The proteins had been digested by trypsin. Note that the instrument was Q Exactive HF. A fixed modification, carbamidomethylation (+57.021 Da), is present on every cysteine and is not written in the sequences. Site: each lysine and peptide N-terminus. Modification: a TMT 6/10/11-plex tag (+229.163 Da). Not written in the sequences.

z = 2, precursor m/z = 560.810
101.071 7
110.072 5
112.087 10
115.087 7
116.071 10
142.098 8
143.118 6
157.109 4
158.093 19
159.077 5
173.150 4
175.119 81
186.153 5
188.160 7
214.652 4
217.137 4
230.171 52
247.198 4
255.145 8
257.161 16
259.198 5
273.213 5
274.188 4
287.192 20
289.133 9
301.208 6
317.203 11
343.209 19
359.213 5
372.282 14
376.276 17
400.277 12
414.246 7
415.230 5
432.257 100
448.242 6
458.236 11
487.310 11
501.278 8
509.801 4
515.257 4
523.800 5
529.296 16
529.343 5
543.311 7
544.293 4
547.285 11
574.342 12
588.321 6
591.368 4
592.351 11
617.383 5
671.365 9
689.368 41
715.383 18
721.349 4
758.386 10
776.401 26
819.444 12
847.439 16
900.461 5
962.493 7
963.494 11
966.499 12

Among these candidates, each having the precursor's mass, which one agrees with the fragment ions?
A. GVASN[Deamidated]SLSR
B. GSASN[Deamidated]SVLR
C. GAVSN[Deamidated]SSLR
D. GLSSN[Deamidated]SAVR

GLSSN[Deamidated]SAVR, labeled D. b and y ion matches: 2 for A, 2 for B, 2 for C and 12 for D.

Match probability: 90%
Labelled peaks: 112.087 -> imm(R-NH3); 157.109 -> y1-H2O+; 158.093 -> y1-NH3+; 159.077 -> internal SA; 175.119 -> y1+; 230.171 -> intact tag; 257.161 -> y2-NH3+; 259.198 -> a1+; 274.188 -> y2+; 287.192 -> b1+; 372.282 -> a2+; 400.277 -> b2+; 414.246 -> y4-H2O+; 415.230 -> y4-NH3+; 432.257 -> y4+; 487.310 -> b3+; 547.285 -> y5+; 574.342 -> b4+; 689.368 -> b5+; 721.349 -> y7+; 758.386 -> b6-H2O+; 776.401 -> b6+; 819.444 -> a7+; 847.439 -> b7+